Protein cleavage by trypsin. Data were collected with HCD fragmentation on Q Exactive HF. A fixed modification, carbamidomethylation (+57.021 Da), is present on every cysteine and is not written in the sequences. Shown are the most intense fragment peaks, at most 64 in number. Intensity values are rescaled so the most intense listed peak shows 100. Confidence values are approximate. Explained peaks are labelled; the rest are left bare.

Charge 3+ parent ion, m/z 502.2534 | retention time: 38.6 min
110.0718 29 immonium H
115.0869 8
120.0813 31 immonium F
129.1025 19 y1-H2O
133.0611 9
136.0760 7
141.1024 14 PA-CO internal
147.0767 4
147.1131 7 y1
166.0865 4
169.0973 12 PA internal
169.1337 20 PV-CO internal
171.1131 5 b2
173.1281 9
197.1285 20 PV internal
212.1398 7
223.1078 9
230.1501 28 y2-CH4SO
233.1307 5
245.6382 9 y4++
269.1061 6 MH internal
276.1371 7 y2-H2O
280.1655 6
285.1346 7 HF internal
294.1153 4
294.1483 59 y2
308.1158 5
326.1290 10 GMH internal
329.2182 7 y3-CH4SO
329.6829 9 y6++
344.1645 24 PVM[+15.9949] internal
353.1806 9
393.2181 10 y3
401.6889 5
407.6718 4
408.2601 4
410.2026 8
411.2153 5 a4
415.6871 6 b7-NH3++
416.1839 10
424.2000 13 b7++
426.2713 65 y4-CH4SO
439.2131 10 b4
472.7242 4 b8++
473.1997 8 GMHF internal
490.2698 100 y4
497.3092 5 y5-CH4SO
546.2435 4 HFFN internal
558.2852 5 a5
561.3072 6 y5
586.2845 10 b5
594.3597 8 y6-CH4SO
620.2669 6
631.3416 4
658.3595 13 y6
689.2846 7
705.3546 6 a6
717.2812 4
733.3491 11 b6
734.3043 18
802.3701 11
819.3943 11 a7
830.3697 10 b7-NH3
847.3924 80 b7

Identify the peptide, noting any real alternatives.
IGMHFFNPAPVM[+15.9949]K
Probability correct: 99%
Other candidates: none close

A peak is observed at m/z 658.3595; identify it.
That's y6 at m/z 658.3595, in other words the last 6 residues (PAPVMK), charge 1+.